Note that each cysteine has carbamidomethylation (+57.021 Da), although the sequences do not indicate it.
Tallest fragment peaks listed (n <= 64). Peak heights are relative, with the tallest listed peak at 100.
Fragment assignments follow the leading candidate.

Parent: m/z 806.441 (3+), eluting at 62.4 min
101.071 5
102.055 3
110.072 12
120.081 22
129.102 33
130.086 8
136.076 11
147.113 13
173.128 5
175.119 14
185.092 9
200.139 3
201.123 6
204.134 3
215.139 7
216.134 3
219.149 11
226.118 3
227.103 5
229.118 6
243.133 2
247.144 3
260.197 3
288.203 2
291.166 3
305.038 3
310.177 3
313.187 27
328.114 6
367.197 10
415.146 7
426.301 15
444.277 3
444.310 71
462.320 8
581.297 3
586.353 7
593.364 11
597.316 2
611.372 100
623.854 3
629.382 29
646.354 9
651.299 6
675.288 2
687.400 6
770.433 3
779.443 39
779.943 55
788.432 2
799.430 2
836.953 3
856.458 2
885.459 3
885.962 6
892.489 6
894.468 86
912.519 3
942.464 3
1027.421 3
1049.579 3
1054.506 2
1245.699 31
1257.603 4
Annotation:
147.113	y1
310.177	y2
367.197	y3
799.430	y7
912.519	y8
1049.579	y9
1245.699	y11
687.400	y12^2
779.443	y14^2
836.953	y15^2
894.468	y16^2
129.102	y1-H2O
130.086	y1-NH3
770.433	y14-H2O^2
885.459	y16-H2O^2
885.962	y16-NH3^2
313.187	int(PSK)
328.114	int(DDP)
415.146	int(DDPS)
110.072	imm. H
120.081	imm. F
136.076	imm. Y
779.943	y14^2 M+1
Rank 1: [Acetyl]-KSFPKDDPSKPVHLTAFLGYK, 0.65; else K[Acetyl]SFPKDDPSKPVHLTAFLGYK, 0.20; else something unlisted, 0.15
Positional isomers that this scan does not fully resolve.
Observed mass: 2416.301 Da

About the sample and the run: Organism of origin: Homo sapiens. The sample: material: kidney tissue; method: LC-MS/MS, Q Exactive HF. The technique used to fragment the peptides was HCD.